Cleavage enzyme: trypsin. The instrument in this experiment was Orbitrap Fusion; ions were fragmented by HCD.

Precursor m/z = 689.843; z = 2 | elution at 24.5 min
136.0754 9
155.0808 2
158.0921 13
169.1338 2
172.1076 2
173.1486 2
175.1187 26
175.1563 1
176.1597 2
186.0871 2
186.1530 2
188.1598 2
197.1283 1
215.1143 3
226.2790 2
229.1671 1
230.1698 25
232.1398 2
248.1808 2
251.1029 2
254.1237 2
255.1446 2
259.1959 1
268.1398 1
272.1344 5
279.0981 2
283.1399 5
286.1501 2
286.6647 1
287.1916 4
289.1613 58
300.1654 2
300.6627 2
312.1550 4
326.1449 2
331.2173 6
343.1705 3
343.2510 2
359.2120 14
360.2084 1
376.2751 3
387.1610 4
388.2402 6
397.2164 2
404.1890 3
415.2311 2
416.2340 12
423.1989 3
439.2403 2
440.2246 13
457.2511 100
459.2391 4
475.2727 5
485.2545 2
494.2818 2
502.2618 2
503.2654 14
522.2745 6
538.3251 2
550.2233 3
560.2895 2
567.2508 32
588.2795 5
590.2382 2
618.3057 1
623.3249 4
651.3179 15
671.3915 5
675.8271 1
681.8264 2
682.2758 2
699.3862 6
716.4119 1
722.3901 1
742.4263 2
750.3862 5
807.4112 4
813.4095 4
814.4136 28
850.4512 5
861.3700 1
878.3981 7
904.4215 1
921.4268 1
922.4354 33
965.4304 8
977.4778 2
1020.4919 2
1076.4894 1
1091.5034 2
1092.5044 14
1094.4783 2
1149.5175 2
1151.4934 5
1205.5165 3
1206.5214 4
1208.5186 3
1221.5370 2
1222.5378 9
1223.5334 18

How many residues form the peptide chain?
Residue count: 10.

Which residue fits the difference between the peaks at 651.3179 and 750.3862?
Here the gap is 99.0683, a match for valine (V) with its residue mass of 99.0684.

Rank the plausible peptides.
(+229.16)-EYEVGDPGQR, probability 99%

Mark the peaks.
{"136.0754": "imm Y", "158.0921": "y(1)-NH3", "175.1187": "y(1)", "230.1698": "whole tag", "283.1399": "internal PGQ", "286.1501": "y(2)-NH3", "331.2173": "a(1)", "343.1705": "y(3)-NH3", "359.2120": "b(1)", "439.2403": "y(4)-H2O", "440.2246": "y(4)-NH3", "457.2511": "y(4)", "494.2818": "a(2)", "522.2745": "b(2)", "623.3249": "a(3)", "651.3179": "b(3)", "722.3901": "a(4)", "750.3862": "b(4)", "807.4112": "b(5)", "904.4215": "b(6)-H2O", "922.4354": "b(6)"}

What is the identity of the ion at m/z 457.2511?
That's y(4) at m/z 457.2511, in other words the last 4 residues (PGQR), charge 1+.

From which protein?
AT-rich interactive domain-containing protein 1A (ARID1A, O14497), residues 1733 to 1742.

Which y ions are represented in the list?
y1 and y4.

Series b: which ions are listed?
b1, b2, b3, b4, b5 and b6.